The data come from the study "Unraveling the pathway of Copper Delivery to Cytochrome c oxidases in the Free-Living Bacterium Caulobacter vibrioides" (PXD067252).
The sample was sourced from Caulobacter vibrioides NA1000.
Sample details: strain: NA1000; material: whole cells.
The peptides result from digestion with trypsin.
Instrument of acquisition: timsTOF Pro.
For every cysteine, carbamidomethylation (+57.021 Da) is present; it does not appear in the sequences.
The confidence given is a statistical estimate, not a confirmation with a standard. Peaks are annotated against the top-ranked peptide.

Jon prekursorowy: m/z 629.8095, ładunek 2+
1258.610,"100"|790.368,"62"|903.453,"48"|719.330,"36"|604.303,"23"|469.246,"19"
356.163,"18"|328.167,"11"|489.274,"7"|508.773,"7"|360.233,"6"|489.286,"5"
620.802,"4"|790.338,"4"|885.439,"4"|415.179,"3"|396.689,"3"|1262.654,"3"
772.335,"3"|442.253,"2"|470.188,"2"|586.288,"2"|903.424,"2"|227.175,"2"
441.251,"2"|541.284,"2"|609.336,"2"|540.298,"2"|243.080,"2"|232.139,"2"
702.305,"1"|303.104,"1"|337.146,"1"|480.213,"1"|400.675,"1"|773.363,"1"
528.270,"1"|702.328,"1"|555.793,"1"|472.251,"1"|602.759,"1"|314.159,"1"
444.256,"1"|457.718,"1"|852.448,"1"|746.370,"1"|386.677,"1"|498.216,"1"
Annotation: 232.139 y2 +GR, 360.233 y3 +K, 489.274 y4 +E, 604.303 y5 +D, 719.330 y6 +D, 790.368 y7 +A, 903.453 y8 +L, 508.773 y9^2 +I, 243.080 b2 +(-18.01)-EM, 356.163 b3 +I, 469.246 b4 +L, 472.251 y4-NH3, 586.288 y5-H2O, 702.305 y6-NH3, 386.677 y7-H2O^2, 885.439 y8-H2O, 328.167 a3, 441.251 a4, 620.802 precursor-H2O^2, 1258.610 precursor, 227.175 int. IL, 415.179 int. LADD
Possible peptides:
#1 (-18.01)-EMILADDEKGR	0.75
Neutral mass: 1257.604 Da